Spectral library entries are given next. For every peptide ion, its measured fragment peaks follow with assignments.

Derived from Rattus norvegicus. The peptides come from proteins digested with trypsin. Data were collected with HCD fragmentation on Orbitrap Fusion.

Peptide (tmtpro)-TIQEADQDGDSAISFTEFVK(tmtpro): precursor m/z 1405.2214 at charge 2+
120.081 (Intensität 23) (Imm-F)
138.055 (Intensität 30)
173.502 (Intensität 170)
179.169 (Intensität 23)
230.170 (Intensität 253)
232.177 (Intensität 64)
233.180 (Intensität 65)
258.109 (Intensität 46) (int QE)
305.214 (Intensität 246) (cleaved tag)
318.145 (Intensität 23)
359.135 (Intensität 34)
360.155 (Intensität 23) (int FTE-H2O)
362.236 (Intensität 103)
378.166 (Intensität 32) (int FTE)
378.267 (Intensität 97) (a1)
388.252 (Intensität 79)
388.288 (Intensität 76)
405.259 (Intensität 26)
406.262 (Intensität 617) (b1)
447.187 (Intensität 52)
450.318 (Intensität 51)
451.320 (Intensität 1000) (y1)
491.351 (Intensität 122) (a2)
501.336 (Intensität 72) (b2-H2O)
519.346 (Intensität 382) (b2)
536.373 (Intensität 36)
548.373 (Intensität 35)
550.388 (Intensität 356) (y2)
557.182 (Intensität 28)
594.256 (Intensität 38)
603.301 (Intensität 34)
619.409 (Intensität 76) (a3)
647.404 (Intensität 392) (b3)
680.325 (Intensität 25)
697.457 (Intensität 409) (y3)
723.835 (Intensität 36)
732.843 (Intensität 51)
748.453 (Intensität 87) (a4)
759.355 (Intensität 38)
776.447 (Intensität 420) (b4)
819.491 (Intensität 40) (a5)
826.499 (Intensität 125) (y4)
847.484 (Intensität 205) (b5)
927.547 (Intensität 224) (y5)
944.503 (Intensität 34) (b6-H2O)
962.510 (Intensität 350) (b6)
979.539 (Intensität 40)
1041.412 (Intensität 24)
1074.615 (Intensität 120) (y6)
1075.259 (Intensität 24)
1090.569 (Intensität 123) (b7)
1143.639 (Intensität 29) (y7-H2O)
1161.647 (Intensität 198) (y7)
1205.594 (Intensität 160) (b8)
1274.728 (Intensität 84) (y8)
1345.766 (Intensität 33) (y9)
1377.645 (Intensität 120) (b10)
1396.208 (Intensität 24) (precursor-H2O^2)
1432.799 (Intensität 53) (y10)
1464.679 (Intensität 53) (b11)
1517.708 (Intensität 29) (b12-H2O)
1535.712 (Intensität 55) (b12)
1604.849 (Intensität 43) (y12)
1648.807 (Intensität 36) (b13)
Match confidence: 99%

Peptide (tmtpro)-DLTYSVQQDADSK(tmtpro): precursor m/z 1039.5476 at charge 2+
138.055 (Intensität 93)
173.150 (Intensität 57)
173.502 (Intensität 355)
175.119 (Intensität 117)
179.170 (Intensität 54)
204.087 (Intensität 67)
218.547 (Intensität 55)
230.170 (Intensität 480)
232.177 (Intensität 72)
233.180 (Intensität 236)
268.894 (Intensität 63)
305.215 (Intensität 409) (cleaved tag)
323.225 (Intensität 103)
348.257 (Intensität 90)
367.162 (Intensität 71)
388.288 (Intensität 116)
418.299 (Intensität 107)
420.242 (Intensität 952) (b1)
434.256 (Intensität 70)
450.048 (Intensität 56)
451.320 (Intensität 498) (y1)
483.312 (Intensität 69)
505.330 (Intensität 117) (a2)
533.326 (Intensität 421) (b2)
538.352 (Intensität 1000) (y2)
568.336 (Intensität 70)
606.379 (Intensität 77) (a3)
616.363 (Intensität 90) (b3-H2O)
627.854 (Intensität 97)
634.373 (Intensität 719) (b3)
653.378 (Intensität 210) (y3)
724.416 (Intensität 397) (y4)
769.441 (Intensität 169) (a4)
779.425 (Intensität 88) (b4-H2O)
783.327 (Intensität 155)
797.436 (Intensität 463) (b4)
821.430 (Intensität 63) (y5-H2O)
839.443 (Intensität 230) (y5)
856.472 (Intensität 89) (a5)
866.458 (Intensität 156) (b5-H2O)
884.468 (Intensität 570) (b5)
896.409 (Intensität 144)
950.475 (Intensität 75) (y6-NH3)
955.539 (Intensität 110) (a6)
964.473 (Intensität 432)
965.526 (Intensität 255) (b6-H2O)
967.501 (Intensität 134) (y6)
983.535 (Intensität 207) (b6)
1022.527 (Intensität 67)
1030.540 (Intensität 159) (precursor-H2O^2)
1078.537 (Intensität 115) (y7-NH3)
1095.560 (Intensität 239) (y7)
1111.596 (Intensität 164) (b7)
1128.623 (Intensität 90)
1194.627 (Intensität 87) (y8)
1281.661 (Intensität 204) (y9)
1354.680 (Intensität 155) (b9)
1444.724 (Intensität 70) (y10)
1468.959 (Intensität 63)
1524.292 (Intensität 61)
1540.746 (Intensität 185) (b11)
1917.936 (Intensität 119)
1920.957 (Intensität 100)
1921.965 (Intensität 141)
Match confidence: 99%

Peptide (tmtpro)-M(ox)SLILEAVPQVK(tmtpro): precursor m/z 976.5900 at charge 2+
120.081 (Intensität 98)
173.150 (Intensität 69)
173.191 (Intensität 58)
173.498 (Intensität 609)
173.503 (Intensität 163)
175.119 (Intensität 140)
183.149 (Intensität 57)
226.118 (Intensität 77)
227.176 (Intensität 57)
230.170 (Intensität 295)
232.177 (Intensität 102)
243.134 (Intensität 59)
276.216 (Intensität 75)
305.215 (Intensität 365) (cleaved tag)
323.225 (Intensität 57)
325.188 (Intensität 82) (int VPQ)
334.370 (Intensität 56)
360.003 (Intensität 57)
378.720 (Intensität 99)
388.252 (Intensität 119)
388.288 (Intensität 92)
392.246 (Intensität 77)
404.283 (Intensität 64)
406.262 (Intensität 71)
418.299 (Intensität 135)
434.257 (Intensität 72)
451.320 (Intensität 664) (y1)
452.249 (Intensität 89) (b1)
452.282 (Intensität 58)
475.284 (Intensität 110) (b2-CH4SO)
505.292 (Intensität 98)
519.345 (Intensität 56)
539.283 (Intensität 82) (b2)
548.371 (Intensität 94)
550.388 (Intensität 219) (y2)
560.372 (Intensität 123)
588.368 (Intensität 211) (b3-CH4SO)
652.365 (Intensität 145) (b3)
678.450 (Intensität 88) (y3)
701.452 (Intensität 337) (b4-CH4SO)
732.644 (Intensität 55)
765.449 (Intensität 164) (b4)
775.500 (Intensität 1000) (y4)
814.536 (Intensität 116) (b5-CH4SO)
815.539 (Intensität 149)
878.534 (Intensität 56) (b5)
879.537 (Intensität 64)
943.579 (Intensität 171) (b6-CH4SO)
944.579 (Intensität 181) (b6-CH4SO+i)
946.611 (Intensität 75)
1007.575 (Intensität 80) (b6)
1014.615 (Intensität 283) (b7-CH4SO)
1075.657 (Intensität 60)
1078.612 (Intensität 113) (b7)
1079.615 (Intensität 186)
1113.683 (Intensität 134) (b8-CH4SO)
1114.688 (Intensität 191)
1177.676 (Intensität 97) (b8)
1188.739 (Intensität 66)
1408.928 (Intensität 57)
1414.898 (Intensität 61)
1629.435 (Intensität 57)
1729.037 (Intensität 61)
1929.372 (Intensität 57)
Match confidence: 99%

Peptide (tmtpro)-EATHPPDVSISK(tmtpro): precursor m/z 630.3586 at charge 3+
173.497 (Intensität 105)
173.502 (Intensität 163)
175.119 (Intensität 123)
213.087 (Intensität 254) (int PD)
213.123 (Intensität 153)
226.119 (Intensität 95)
230.114 (Intensität 105)
230.170 (Intensität 417)
232.177 (Intensität 70)
233.180 (Intensität 122)
238.155 (Intensität 85)
284.161 (Intensität 94)
305.215 (Intensität 406) (cleaved tag)
310.140 (Intensität 499) (int PPD)
312.155 (Intensität 133) (int PDV)
323.225 (Intensität 73)
358.207 (Intensität 180)
372.204 (Intensität 157) (b4^2)
381.177 (Intensität 88)
381.214 (Intensität 202)
388.288 (Intensität 121)
390.304 (Intensität 213)
406.262 (Intensität 158) (a1)
409.208 (Intensität 200) (int PPDV)
417.242 (Intensität 77)
418.299 (Intensität 1000)
420.242 (Intensität 79)
434.257 (Intensität 370) (b1)
442.273 (Intensität 72)
451.320 (Intensität 669) (y1)
478.229 (Intensität 129)
496.240 (Intensität 113) (int PPDVS)
505.294 (Intensität 404) (b2)
525.312 (Intensität 79) (y7^2)
526.770 (Intensität 178) (b7^2)
538.352 (Intensität 812) (y2)
562.315 (Intensität 174)
573.838 (Intensität 548) (y8^2)
578.347 (Intensität 161) (a3)
579.379 (Intensität 86)
588.331 (Intensität 327) (b3-H2O)
606.342 (Intensität 983) (b3)
610.815 (Intensität 87) (b9-H2O^2)
621.384 (Intensität 311)
651.436 (Intensität 181) (y3)
697.395 (Intensität 80)
708.404 (Intensität 113)
715.406 (Intensität 397) (a4)
725.390 (Intensität 130) (b4-H2O)
738.468 (Intensität 356) (y4)
743.401 (Intensität 538) (b4)
837.536 (Intensität 151) (y5)
856.489 (Intensität 116)
867.476 (Intensität 72)
986.534 (Intensität 103)
990.548 (Intensität 81)
992.550 (Intensität 88)
1049.618 (Intensität 169) (y7)
1086.639 (Intensität 125)
1100.596 (Intensität 96)
1101.602 (Intensität 165)
1103.614 (Intensität 145)
1105.620 (Intensität 192)
1146.668 (Intensität 107) (y8)
Match confidence: 99%

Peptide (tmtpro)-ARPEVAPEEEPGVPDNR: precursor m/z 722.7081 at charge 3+
155.081 (Intensität 96) (int PG)
173.498 (Intensität 48)
175.119 (Intensität 115) (y1)
199.108 (Intensität 40) (int PE-CO)
213.087 (Intensität 56) (int PD)
226.155 (Intensität 37)
227.103 (Intensität 95) (int PE)
230.170 (Intensität 45)
254.150 (Intensität 61) (int PGV)
255.109 (Intensität 42)
266.680 (Intensität 29) (b2^2)
272.135 (Intensität 176) (y2-NH3)
289.162 (Intensität 1000) (y2)
327.130 (Intensität 38) (int PDN)
356.145 (Intensität 52) (int PEE)
376.252 (Intensität 37) (b1)
377.696 (Intensität 35) (y7^2)
379.728 (Intensität 130) (b4^2)
415.265 (Intensität 35)
429.262 (Intensität 39) (b5^2)
441.209 (Intensität 32)
450.783 (Intensität 63)
451.320 (Intensität 43)
464.780 (Intensität 103) (b6^2)
466.230 (Intensität 43) (int PGVPD)
467.189 (Intensität 38)
484.215 (Intensität 120) (y4-NH3)
485.188 (Intensität 49) (int PEEE)
501.242 (Intensität 200) (y4)
515.326 (Intensität 63) (b2-NH3)
563.831 (Intensität 40)
577.828 (Intensität 114) (b8^2)
628.352 (Intensität 67)
642.349 (Intensität 170) (b9^2)
651.436 (Intensität 167)
657.331 (Intensität 65) (y6)
666.383 (Intensität 30)
677.415 (Intensität 118)
692.874 (Intensität 76)
697.864 (Intensität 27) (b10-H2O^2)
706.871 (Intensität 205) (b10^2)
741.422 (Intensität 90) (b4-NH3)
754.385 (Intensität 469) (y7)
758.448 (Intensität 48) (b4)
783.908 (Intensität 200) (b12^2)
819.444 (Intensität 38)
833.442 (Intensität 42) (b13^2)
840.490 (Intensität 42) (b5-NH3)
883.427 (Intensität 55) (y8)
900.559 (Intensität 45) (a6)
911.528 (Intensität 49) (b6-NH3)
928.553 (Intensität 62) (b6)
996.487 (Intensität 42)
997.488 (Intensität 53)
1002.990 (Intensität 91)
1003.492 (Intensität 181)
1006.000 (Intensität 216)
1012.470 (Intensität 55) (y9)
1238.566 (Intensität 98) (y11)
1283.691 (Intensität 32) (b9)
1309.602 (Intensität 39) (y12)
1384.740 (Intensität 58) (a10)
1412.734 (Intensität 65) (b10)
1634.764 (Intensität 30) (y15)
Match confidence: 99%